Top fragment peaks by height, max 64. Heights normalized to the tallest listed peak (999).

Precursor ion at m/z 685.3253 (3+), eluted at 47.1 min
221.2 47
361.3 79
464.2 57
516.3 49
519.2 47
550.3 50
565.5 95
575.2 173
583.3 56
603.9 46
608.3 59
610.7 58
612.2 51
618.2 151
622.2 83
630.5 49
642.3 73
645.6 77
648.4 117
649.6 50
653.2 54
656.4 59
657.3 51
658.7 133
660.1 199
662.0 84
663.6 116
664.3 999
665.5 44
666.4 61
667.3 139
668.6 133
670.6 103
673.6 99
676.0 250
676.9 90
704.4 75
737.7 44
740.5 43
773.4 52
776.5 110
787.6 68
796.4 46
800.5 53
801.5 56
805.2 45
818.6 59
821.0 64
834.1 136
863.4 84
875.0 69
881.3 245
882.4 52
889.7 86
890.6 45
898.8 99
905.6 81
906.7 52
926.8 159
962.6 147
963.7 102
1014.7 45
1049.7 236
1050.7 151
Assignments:
648.4: y5
776.5: y6 +Q
676.0: y10^2
740.5: y11^2 +E
805.2: y12^2 +E
926.8: y14^2 +KD
618.2: y14^3
662.0: y15^3 +M
575.2: b5
704.4: b6 +E
834.1: b13^2
630.5: y5-18
889.7: y7 or b7
649.6: y5 iso1
Candidate sequences:
1. AMKDEEK[Carbamidomethyl]M[Oxidation]ELQEMQLK - low
2. AMKDEEKM[Oxidation]E[Carbamidomethyl]LQEMQLK - very low
Localization is not certain.

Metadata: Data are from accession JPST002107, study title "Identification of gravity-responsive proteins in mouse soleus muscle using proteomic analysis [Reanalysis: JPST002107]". The origin of the sample is Mus musculus. Digest: trypsin. Instrument and fragmentation method: LTQ Orbitrap Elite, CID. The fragment scans are low resolution (about ±0.5 m/z).